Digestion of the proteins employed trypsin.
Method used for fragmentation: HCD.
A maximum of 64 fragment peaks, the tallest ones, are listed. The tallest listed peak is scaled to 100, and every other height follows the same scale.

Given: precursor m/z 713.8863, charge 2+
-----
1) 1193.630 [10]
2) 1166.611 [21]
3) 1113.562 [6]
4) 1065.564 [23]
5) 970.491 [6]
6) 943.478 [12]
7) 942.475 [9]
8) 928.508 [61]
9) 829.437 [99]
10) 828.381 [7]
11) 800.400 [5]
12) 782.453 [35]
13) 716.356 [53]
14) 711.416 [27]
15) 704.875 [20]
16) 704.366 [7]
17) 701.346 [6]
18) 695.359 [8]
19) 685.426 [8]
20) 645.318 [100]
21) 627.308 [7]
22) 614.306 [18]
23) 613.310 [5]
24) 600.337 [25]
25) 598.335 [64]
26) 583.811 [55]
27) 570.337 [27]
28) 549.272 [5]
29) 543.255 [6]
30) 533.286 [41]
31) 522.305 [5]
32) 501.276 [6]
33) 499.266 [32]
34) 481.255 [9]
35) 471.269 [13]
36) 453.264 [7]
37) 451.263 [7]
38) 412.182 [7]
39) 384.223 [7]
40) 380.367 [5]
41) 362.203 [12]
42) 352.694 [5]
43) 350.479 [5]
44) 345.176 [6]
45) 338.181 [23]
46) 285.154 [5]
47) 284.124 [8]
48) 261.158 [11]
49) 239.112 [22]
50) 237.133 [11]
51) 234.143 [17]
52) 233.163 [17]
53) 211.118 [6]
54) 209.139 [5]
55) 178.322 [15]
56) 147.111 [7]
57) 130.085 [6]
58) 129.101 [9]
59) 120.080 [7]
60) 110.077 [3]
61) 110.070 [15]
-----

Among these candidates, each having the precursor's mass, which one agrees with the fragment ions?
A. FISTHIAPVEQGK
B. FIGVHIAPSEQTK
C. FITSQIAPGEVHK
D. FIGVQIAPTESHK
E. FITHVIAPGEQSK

E (FITHVIAPGEQSK).

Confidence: 99%
Annotation: {"147.111": "y1", "234.143": "y2", "645.318": "y6", "716.356": "y7", "829.437": "y8", "928.508": "y9", "1166.611": "y11", "583.811": "y11^2", "261.158": "b2", "362.203": "b3", "499.266": "b4", "598.335": "b5", "711.416": "b6", "782.453": "b7", "1065.564": "b10", "533.286": "b10^2", "1193.630": "b11", "129.101": "y1-H2O", "130.085": "y1-NH3", "345.176": "y3-NH3", "627.308": "y6-H2O", "481.255": "b4-H2O", "233.163": "a2", "471.269": "a4", "570.337": "a5", "704.875": "precursor-H2O^2", "209.139": "int. HV-CO", "211.118": "int. TH-CO", "237.133": "int. HV", "239.112": "int. TH", "284.124": "int. PGE", "338.181": "int. THV", "412.182": "int. PGEQ", "451.263": "int. ITHV", "110.070": "imm H", "120.080": "imm F"}